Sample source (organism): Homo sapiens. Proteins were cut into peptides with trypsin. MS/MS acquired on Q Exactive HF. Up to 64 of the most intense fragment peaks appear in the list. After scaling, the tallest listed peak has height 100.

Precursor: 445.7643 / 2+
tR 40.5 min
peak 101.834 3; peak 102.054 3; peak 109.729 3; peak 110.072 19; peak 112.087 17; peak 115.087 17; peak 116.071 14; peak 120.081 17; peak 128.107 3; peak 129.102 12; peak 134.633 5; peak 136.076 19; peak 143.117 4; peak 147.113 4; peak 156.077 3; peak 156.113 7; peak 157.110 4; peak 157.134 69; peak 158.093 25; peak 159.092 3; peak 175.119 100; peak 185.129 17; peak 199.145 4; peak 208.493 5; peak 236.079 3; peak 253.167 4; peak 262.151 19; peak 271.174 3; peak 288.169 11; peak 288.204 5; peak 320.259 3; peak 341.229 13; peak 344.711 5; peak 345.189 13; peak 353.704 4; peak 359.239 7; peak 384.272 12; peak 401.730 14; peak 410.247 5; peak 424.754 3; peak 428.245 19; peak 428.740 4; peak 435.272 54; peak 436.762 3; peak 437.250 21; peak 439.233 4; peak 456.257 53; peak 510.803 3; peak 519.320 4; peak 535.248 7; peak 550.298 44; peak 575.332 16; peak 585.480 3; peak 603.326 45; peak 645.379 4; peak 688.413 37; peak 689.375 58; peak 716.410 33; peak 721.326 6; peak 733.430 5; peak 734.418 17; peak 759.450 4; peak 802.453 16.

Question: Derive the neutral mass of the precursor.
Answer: 889.514 Da, found by subtracting 1.00728 from the m/z and multiplying the difference by 2.

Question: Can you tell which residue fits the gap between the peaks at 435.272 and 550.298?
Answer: gap=115.026; residue=aspartate (D); residue mass=115.027

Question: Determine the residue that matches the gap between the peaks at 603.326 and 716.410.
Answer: The step is 113.084; leucine or isoleucine (L/I) has residue mass 113.084 and matches it.

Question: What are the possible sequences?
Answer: ALRDFLR 99%

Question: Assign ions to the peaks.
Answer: [(175.119, "y1"), (288.204, "y2"), (435.272, "y3"), (550.298, "y4"), (353.704, "y5^2"), (410.247, "y6^2"), (185.129, "b2"), (341.229, "b3"), (456.257, "b4"), (603.326, "b5"), (716.410, "b6"), (157.110, "y1-H2O"), (158.093, "y1-NH3"), (271.174, "y2-NH3"), (689.375, "y5-NH3"), (345.189, "y5-NH3^2"), (802.453, "y6-NH3"), (401.730, "y6-NH3^2"), (439.233, "b4-NH3"), (157.134, "a2"), (575.332, "a5"), (688.413, "a6"), (436.762, "parent-H2O^2"), (437.250, "parent-NH3^2"), (112.087, "imm. R-NH3"), (120.081, "imm. F")]

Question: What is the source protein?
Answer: Carbonyl reductase [NADPH] 1 (CBR1, P16152), residues 72 to 78; the same sequence is also encoded elsewhere (other genes: 1).

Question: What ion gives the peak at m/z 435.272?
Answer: The peak at m/z 435.272 belongs to y3, i.e. the last 3 residues (FLR), charge 1+.

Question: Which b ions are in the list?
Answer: b2, b3, b4, b5 and b6.